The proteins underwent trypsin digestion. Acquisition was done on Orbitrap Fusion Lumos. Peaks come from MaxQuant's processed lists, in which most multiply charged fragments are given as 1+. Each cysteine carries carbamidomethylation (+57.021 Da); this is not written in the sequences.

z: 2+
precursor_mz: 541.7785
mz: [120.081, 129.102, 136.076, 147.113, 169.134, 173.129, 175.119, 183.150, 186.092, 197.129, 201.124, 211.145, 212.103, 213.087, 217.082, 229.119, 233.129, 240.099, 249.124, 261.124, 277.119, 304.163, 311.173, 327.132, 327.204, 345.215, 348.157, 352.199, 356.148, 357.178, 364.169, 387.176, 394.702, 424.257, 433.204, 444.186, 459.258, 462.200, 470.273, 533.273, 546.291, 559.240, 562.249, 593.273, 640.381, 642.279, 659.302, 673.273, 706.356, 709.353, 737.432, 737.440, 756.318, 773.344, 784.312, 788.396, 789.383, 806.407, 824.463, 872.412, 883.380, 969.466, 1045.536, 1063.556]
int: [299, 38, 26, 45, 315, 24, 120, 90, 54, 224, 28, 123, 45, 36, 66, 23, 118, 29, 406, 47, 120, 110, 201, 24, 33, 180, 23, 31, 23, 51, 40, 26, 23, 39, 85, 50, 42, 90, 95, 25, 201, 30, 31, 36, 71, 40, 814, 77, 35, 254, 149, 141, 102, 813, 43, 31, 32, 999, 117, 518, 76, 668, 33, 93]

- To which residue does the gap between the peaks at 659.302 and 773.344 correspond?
  gap=114.042; residue=asparagine (N); residue mass=114.043

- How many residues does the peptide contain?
  It has 9 residues.

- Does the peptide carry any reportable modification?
  No, there is none to report.

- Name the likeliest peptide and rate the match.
  1. IPVNPEEER (0.99)

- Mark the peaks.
  169.13 is PV-CO internal, 175.12 is y1, 183.15 is a2, 197.13 is PV internal, 211.15 is b2, 212.10 is NP internal, 304.16 is y2, 311.17 is PVN internal, 356.15 is PEE internal, 387.18 is y6²⁺, 424.26 is b4, 433.20 is y3, 562.25 is y4, 642.28 is y5-NH3, 659.30 is y5, 756.32 is y6-NH3, 773.34 is y6, 872.41 is y7, 969.47 is y8